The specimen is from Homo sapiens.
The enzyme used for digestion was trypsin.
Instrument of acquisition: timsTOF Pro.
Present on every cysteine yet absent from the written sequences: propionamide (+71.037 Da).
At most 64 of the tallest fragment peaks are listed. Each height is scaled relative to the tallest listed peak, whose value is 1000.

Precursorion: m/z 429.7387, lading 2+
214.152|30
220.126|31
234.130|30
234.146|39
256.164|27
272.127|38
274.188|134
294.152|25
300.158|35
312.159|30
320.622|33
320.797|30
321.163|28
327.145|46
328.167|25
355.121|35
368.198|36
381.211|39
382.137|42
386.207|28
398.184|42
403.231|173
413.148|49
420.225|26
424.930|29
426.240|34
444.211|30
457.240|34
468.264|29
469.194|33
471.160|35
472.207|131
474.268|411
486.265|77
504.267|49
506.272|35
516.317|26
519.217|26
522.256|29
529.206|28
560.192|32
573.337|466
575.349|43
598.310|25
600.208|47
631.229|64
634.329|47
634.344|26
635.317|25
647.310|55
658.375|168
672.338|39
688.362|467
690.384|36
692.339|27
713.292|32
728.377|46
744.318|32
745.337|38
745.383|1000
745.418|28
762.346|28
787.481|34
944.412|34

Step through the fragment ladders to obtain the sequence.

The precursor sits at m/z 429.7387 with charge 2+, so the neutral mass is 857.463 Da.

In the y series, reading runs from the C-terminus and begins at water plus a proton (19.018):
y2 274.188: +255.170 = a gap that may be R + V (this step gives no order)
y3 403.231: +129.043 = E
y4 474.268: +71.037 = A
y5 573.337: +99.069 = V
y6 688.362: +115.025 = D
y7 745.383: +57.021 = G
From the last y ion to the whole peptide (MH+): 113.09 = L/I

Result: LGDVAE[255.170], incomplete where a mass is shown. Mass does not tell L from I, so L stands for either.

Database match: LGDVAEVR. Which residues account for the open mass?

VR accounts for the 255.170 gap (calc. 255.170).
The peptide's calculated mass is 857.461 Da.

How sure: confident, 99%
Peak labels:
274.188  y2
403.231  y3
474.268  y4
573.337  y5
688.362  y6
745.383  y7
386.207  y3-NH3
457.240  y4-NH3
272.127  int GDV
300.158  int VAE